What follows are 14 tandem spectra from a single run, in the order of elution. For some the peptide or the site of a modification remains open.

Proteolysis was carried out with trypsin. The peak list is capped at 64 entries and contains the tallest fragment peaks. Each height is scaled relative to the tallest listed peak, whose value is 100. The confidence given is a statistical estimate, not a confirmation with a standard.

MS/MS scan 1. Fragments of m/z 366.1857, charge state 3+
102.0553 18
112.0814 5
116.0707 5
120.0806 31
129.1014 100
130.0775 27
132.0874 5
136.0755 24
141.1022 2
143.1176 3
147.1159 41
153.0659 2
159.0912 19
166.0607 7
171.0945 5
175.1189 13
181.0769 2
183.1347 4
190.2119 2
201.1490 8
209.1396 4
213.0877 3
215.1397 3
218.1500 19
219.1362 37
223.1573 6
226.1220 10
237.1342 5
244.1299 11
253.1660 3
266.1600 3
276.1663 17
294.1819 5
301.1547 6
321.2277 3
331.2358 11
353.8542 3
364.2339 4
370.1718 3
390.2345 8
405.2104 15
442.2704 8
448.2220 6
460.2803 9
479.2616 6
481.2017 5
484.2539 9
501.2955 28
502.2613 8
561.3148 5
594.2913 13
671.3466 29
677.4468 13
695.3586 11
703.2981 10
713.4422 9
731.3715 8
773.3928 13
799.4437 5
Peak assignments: 175.1189: y1; 276.1663: y2; 405.2104: y3; 502.2613: y4; 364.2339: b3; 479.2616: b4; 594.2913: b5; 484.2539: y4-H2O; 223.1573: a2; 102.0553: immonium E
Candidate: IHLDDPETR with an M+1 precursor, 85%
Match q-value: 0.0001; Order not fixed by the main ion series: I1-L3

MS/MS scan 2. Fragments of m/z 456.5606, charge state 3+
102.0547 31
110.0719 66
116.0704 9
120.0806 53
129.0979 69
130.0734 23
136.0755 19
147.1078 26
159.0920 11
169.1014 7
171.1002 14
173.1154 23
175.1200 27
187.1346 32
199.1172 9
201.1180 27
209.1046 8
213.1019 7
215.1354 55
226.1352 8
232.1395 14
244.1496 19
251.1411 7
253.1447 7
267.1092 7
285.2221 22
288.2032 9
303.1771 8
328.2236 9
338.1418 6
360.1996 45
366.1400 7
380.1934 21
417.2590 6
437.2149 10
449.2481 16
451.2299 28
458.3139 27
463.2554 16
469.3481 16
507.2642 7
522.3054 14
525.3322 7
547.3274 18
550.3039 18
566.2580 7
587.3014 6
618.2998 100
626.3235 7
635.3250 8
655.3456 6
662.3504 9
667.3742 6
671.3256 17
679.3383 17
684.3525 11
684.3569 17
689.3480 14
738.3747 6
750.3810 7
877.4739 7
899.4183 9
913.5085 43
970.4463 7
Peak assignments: 175.1200: y1; 232.1395: y2; 303.1771: y3; 360.1996: y4; 507.2642: y5; 618.2998: y6; 689.3480: y7; 380.1934: b3; 451.2299: b4; 550.3039: b5; 679.3383: b6; 750.3810: b7; 215.1354: a2; 522.3054: a5; 209.1046: internal HA; 267.1092: internal EH; 437.2149: internal EHAV; 102.0547: immonium E; 110.0719: immonium H; 120.0806: immonium F
Candidate: IEHAVEAQ[-17.0265]FGAGR, 75%

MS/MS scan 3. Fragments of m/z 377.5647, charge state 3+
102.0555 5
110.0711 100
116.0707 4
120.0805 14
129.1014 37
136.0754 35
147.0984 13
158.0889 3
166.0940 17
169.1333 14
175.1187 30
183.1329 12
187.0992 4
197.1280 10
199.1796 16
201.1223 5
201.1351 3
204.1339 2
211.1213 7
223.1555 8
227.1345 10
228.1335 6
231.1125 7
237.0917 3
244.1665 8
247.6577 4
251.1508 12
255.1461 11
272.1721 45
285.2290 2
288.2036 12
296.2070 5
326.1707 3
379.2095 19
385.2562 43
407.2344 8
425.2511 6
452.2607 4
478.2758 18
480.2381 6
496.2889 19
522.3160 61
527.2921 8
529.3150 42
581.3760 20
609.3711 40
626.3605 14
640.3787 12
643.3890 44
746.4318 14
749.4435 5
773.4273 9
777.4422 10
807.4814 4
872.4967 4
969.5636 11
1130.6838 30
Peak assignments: 175.1187: y1; 272.1721: y2; 385.2562: y3; 522.3160: y4; 296.2070: b2; 425.2511: b3; 496.2889: b4; 609.3711: b5; 746.4318: b6; 255.1461: y2-NH3; 478.2758: b4-H2O; 581.3760: a5; 1130.6838: precursor; 223.1555: internal LH-CO; 251.1508: internal LH; 102.0555: immonium E; 110.0711: immonium H
Candidate: [+26.0157]-RIEALHLPR, 75%

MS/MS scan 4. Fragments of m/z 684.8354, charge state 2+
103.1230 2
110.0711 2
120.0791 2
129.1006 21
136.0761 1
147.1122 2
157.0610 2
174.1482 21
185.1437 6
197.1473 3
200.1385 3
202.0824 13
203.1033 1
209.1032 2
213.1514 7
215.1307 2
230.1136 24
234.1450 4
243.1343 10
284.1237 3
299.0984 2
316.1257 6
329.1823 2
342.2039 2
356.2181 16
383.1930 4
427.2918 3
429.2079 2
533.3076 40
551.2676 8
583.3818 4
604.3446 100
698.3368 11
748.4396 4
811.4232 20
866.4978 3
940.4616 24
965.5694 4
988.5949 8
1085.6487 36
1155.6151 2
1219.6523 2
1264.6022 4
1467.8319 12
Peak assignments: 147.1122: y1; 234.1450: y2; 551.2676: y5; 698.3368: y6; 811.4232: y7; 940.4616: y8; 202.0824: b2; 316.1257: b3; 429.2079: b4; 129.1006: y1-H2O; 299.0984: b3-NH3; 356.2181: internal IEL; 120.0791: immonium F
Candidate: NSNIELFTTN[+0.9840]SK, 90%
Error: -0.5 ppm; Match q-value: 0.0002; Order not fixed by the main ion series: N1-S2, T8-N10

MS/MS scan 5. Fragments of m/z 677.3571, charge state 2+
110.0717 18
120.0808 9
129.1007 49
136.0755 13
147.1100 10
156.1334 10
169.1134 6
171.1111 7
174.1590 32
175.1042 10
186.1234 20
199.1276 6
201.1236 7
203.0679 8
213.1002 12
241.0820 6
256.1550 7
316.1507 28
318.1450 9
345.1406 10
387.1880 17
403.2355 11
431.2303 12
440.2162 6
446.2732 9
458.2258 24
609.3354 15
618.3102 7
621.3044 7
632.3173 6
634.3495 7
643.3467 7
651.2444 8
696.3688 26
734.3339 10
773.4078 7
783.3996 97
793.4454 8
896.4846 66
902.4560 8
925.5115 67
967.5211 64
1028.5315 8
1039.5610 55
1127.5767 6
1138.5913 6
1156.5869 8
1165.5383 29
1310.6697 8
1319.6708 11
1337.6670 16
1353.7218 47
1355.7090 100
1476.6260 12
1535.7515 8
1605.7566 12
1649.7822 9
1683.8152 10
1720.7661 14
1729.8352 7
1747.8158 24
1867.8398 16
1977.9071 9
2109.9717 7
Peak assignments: 446.2732: y4; 609.3354: y5; 696.3688: y6; 783.3996: y7; 896.4846: y8; 967.5211: y9; 203.0679: b2; 316.1507: b3; 387.1880: b4; 458.2258: b5; 440.2162: b5-H2O; 136.0755: immonium Y
Candidate: SDIAALSSYGTIR, 99%
Error: +4.5 ppm; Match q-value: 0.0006; Order not fixed by the main ion series: S1-D2, G10-R13

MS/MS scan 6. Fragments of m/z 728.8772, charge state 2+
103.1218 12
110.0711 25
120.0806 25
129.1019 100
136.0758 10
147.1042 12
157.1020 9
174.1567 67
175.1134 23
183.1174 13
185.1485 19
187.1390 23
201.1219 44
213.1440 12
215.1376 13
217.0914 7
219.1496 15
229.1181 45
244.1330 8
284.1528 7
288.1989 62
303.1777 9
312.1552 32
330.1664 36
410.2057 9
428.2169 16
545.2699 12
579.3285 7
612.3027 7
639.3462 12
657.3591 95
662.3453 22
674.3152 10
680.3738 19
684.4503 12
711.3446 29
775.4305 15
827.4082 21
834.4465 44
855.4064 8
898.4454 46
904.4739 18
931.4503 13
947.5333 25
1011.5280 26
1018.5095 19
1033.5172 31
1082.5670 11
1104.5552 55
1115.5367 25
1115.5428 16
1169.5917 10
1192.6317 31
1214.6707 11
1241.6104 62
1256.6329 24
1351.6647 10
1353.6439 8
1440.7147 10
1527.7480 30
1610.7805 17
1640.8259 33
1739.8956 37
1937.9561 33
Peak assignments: 303.1777: y3; 579.3285: y5; 680.3738: y6; 827.4082: y7; 898.4454: y8; 1011.5280: y9; 1082.5670: y10; 1169.5917: y11; 1256.6329: y12; 201.1219: b2; 834.4465: y8-CH4SO; 947.5333: y9-CH4SO; 1192.6317: y12-CH4SO; 428.2169: b5-H2O; 136.0758: immonium Y
Candidate: SISSALAM[+15.9949]TYLGAR, 99%
Error: +0.5 ppm; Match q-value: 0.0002; Order not fixed by the main ion series: S1-I2, Y10-L11, G12-R14

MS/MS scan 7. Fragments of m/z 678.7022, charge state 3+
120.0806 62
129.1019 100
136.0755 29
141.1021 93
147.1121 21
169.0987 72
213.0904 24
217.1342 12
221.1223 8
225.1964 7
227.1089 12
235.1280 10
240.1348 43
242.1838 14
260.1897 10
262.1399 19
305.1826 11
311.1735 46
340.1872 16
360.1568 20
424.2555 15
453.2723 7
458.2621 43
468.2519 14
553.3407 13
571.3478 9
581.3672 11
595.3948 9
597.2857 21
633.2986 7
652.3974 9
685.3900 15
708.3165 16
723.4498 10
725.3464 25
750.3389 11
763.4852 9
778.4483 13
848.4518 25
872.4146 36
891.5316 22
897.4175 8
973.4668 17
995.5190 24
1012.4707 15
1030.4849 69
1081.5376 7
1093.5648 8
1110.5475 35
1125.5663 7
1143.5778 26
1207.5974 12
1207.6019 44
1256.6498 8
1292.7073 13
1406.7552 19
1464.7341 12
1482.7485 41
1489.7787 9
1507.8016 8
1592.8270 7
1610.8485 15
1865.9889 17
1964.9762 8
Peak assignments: 147.1121: y1; 305.1826: y3; 468.2519: y4; 597.2857: y5; 725.3464: y6; 872.4146: y7; 973.4668: y8; 1030.4849: y9; 1143.5778: y10; 1256.6498: y11; 1482.7485: y13; 1610.8485: y14; 1865.9889: y17; 169.0987: b2; 240.1348: b3; 311.1735: b4; 424.2555: b5; 778.4483: b8; 891.5316: b9; 129.1019: y1-H2O; 708.3165: y6-NH3; 1012.4707: y9-H2O; 1125.5663: y10-H2O; 1464.7341: y13-H2O; 1592.8270: y14-H2O; 141.1021: a2; 340.1872: internal PEL; 453.2723: internal PELL; 120.0806: immonium F; 136.0755: immonium Y
Candidate: [+26.0157]-AAAALKPELLGTFQEYASK, 90%
Error: +0.7 ppm; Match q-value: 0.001; Order not fixed by the main ion series: A1-A2, P7-E8, A17-S18

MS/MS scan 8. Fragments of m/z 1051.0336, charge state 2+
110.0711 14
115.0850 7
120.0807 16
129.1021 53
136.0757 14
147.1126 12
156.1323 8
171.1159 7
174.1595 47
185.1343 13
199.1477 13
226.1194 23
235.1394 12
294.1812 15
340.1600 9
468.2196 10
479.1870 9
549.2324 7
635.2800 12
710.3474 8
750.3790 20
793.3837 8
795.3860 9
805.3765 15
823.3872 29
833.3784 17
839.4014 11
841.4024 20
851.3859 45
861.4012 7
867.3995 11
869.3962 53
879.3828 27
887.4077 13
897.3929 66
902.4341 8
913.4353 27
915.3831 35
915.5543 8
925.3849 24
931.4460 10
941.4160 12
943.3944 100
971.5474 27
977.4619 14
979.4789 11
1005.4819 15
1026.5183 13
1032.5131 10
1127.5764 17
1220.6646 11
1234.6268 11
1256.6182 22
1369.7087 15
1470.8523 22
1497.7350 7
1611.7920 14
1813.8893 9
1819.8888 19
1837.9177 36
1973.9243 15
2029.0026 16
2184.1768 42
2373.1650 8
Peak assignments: 147.1126: y1; 294.1812: y2; 750.3790: y7; 913.4353: y8; 1026.5183: y9; 1127.5764: y10; 1256.6182: y11; 1369.7087: y12; 1497.7350: y13; 1611.7920: y14; 129.1021: y1-H2O; 1819.8888: y16-NH3; 120.0807: immonium F; 136.0757: immonium Y
Candidate: YVPQNQLETLYGGNLDFK with an M+2 precursor, 98%
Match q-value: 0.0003; Order not fixed by the main ion series: Y1-Q4, G12-D16

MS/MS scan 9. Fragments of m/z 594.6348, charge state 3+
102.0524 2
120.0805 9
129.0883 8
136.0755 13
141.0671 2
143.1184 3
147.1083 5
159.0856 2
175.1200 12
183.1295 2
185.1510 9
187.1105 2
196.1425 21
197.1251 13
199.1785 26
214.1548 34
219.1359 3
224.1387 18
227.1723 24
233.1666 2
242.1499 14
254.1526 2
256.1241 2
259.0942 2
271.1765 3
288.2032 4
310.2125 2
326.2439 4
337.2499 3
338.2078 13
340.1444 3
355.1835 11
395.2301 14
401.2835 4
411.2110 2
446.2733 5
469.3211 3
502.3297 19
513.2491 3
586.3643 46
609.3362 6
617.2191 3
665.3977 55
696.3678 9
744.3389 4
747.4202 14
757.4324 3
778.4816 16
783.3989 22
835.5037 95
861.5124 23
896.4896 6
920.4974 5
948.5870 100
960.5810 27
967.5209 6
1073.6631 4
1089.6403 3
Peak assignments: 175.1200: y1; 288.2032: y2; 446.2733: y4; 609.3362: y5; 696.3678: y6; 783.3989: y7; 896.4896: y8; 967.5209: y9; 259.0942: b2; 744.3389: b7; 271.1765: y2-NH3; 136.0755: immonium Y
Candidate: EEVASDIAALSSYGTIR, 90%
Error: -1.0 ppm; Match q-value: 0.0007; Order not fixed by the main ion series: V3-I7, G14-T15

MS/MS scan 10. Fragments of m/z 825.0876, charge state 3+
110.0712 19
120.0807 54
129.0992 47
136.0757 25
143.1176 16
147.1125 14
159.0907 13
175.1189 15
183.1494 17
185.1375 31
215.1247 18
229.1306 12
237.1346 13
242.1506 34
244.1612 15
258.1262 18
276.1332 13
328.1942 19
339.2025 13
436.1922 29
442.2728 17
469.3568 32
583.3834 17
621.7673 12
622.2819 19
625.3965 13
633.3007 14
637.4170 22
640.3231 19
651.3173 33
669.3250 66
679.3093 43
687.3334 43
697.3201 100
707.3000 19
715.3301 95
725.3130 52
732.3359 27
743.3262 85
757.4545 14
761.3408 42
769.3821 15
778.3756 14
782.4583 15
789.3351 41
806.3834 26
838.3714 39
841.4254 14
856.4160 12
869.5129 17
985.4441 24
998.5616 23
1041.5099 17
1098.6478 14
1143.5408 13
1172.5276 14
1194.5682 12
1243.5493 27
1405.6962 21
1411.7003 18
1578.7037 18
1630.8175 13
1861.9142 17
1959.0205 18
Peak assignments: 147.1125: y1; 244.1612: y2; 757.4545: y7; 1098.6478: y10; 838.3714: b7; 985.4441: b8; 621.7673: b10++; 110.0712: immonium H; 120.0807: immonium F
Candidate: HQQEDSLFQEMVEISQAVKPK with an M+2 precursor, 65%

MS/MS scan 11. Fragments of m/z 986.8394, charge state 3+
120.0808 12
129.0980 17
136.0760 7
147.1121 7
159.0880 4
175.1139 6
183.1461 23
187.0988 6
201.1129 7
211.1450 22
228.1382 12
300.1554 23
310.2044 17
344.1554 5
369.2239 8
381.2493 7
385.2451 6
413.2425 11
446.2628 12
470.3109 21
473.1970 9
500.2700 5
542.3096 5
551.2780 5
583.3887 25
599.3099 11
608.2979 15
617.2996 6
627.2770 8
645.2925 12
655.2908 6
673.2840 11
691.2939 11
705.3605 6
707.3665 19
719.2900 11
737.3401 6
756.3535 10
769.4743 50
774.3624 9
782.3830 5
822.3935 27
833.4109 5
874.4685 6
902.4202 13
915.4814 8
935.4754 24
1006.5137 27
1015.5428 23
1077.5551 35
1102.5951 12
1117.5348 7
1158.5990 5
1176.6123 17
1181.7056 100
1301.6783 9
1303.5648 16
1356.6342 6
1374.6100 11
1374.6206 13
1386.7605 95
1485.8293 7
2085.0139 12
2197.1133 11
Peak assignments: 551.2780: y5; 608.2979: y6; 707.3665: y7; 822.3935: y8; 935.4754: y9; 1006.5137: y10; 1077.5551: y11; 1176.6123: y12; 1386.7605: y14; 1485.8293: y15; 344.1554: b4; 473.1970: b5; 774.3624: b8; 902.4202: b9; 1303.5648: b14; 1374.6100: b15; 1158.5990: y12-H2O; 756.3535: b8-H2O; 300.1554: internal AID; 381.2493: internal PLVA
Candidate: TGNAETTVQSGAEGAVVPLVAAIDVGTTSSR, 99%
Error: +0.7 ppm; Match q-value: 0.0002; Order not fixed by the main ion series: T1-A4, T6-V8, S10-G14, P18-L19, T27-R31

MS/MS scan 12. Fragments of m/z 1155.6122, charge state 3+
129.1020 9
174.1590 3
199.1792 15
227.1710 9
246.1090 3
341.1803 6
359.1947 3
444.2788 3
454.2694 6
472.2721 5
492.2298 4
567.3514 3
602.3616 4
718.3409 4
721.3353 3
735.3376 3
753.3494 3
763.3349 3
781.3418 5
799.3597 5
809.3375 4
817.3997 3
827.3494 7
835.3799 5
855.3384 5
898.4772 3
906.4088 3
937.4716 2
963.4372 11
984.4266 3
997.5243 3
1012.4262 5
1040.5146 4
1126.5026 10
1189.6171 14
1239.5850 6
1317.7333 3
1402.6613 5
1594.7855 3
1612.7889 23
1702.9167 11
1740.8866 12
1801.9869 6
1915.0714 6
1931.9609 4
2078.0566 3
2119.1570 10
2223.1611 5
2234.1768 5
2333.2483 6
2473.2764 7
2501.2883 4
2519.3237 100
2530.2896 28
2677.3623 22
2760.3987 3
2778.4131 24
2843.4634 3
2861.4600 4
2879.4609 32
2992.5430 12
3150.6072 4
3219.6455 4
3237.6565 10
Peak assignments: 492.2298: y4; 721.3353: y6; 835.3799: y7; 906.4088: y8; 963.4372: y9; 1126.5026: y10; 1239.5850: y11; 1402.6613: y12; 1612.7889: y14; 1740.8866: y15; 2223.1611: y20; 2473.2764: y22; 2530.2896: y23; 2677.3623: y24; 2778.4131: y25; 2879.4609: y26; 2992.5430: y27; 3150.6072: y29; 3237.6565: y30; 227.1710: b2; 472.2721: b5; 129.1020: y1-H2O; 1594.7855: y14-H2O; 2760.3987: y25-H2O; 2861.4600: y26-H2O; 3219.6455: y30-H2O; 454.2694: b5-H2O; 567.3514: b6-H2O; 199.1792: a2; 246.1090: internal SGT; 359.1947: internal LSGT
Candidate: LLSGTLTTFGYSGLNVVKPLYLYGANTQSEEK with an M+1 precursor, 99%
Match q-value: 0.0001; Order not fixed by the main ion series: G4-T5, Y11-S12, G13-V17, P19-L20, T27-Q28, S29-K32

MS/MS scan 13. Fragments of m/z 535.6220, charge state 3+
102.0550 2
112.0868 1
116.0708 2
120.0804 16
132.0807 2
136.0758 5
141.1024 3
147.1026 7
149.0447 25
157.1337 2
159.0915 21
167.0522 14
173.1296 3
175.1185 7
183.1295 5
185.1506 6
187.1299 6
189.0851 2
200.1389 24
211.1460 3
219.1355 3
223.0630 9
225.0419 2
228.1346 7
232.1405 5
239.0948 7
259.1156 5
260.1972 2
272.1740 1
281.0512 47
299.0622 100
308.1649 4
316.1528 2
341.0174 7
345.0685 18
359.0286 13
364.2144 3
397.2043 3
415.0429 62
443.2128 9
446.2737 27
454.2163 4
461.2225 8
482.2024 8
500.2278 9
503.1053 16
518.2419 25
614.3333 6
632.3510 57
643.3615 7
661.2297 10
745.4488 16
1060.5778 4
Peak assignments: 175.1185: y1; 232.1405: y2; 446.2737: y4; 632.3510: y5; 1060.5778: y9; 228.1346: b2; 308.1649: y5-NH3++; 364.2144: y6-H2O++; 200.1389: a2; 316.1528: internal TDV; 112.0868: immonium R-NH3; 159.0915: immonium W
Candidate: NITDVDSLIWTIGR with an M+2 precursor, 99%
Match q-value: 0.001; Order not fixed by the main ion series: N1-I2, T3-V5, D6-I9, T11-I12

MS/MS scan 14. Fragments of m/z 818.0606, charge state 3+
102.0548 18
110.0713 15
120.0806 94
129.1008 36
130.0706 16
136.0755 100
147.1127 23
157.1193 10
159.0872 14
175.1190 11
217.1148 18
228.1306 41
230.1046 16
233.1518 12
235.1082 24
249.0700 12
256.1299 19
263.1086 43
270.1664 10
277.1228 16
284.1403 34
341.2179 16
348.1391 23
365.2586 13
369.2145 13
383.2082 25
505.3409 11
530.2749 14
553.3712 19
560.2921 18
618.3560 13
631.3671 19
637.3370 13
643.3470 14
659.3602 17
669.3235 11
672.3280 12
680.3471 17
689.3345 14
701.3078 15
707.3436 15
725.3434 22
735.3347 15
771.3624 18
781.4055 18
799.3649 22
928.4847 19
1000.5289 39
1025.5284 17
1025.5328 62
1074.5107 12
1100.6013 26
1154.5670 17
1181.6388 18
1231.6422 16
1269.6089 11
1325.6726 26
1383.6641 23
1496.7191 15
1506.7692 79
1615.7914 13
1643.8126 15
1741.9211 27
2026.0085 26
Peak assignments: 147.1127: y1; 781.4055: y6; 928.4847: y7; 1025.5284: y8; 1154.5670: y9; 1269.6089: y10; 1383.6641: y11; 1496.7191: y12; 1643.8126: y13; 2026.0085: y16; 235.1082: a2; 383.2082: internal PWV; 530.2749: internal PWVF; 102.0548: immonium E; 120.0806: immonium F; 136.0755: immonium Y
Candidate: FDYPWVFLNDEPFTEEFKK with an M+1 precursor, 99%
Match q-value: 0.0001; Order not fixed by the main ion series: F1-Y3, P4-V6, T14-K18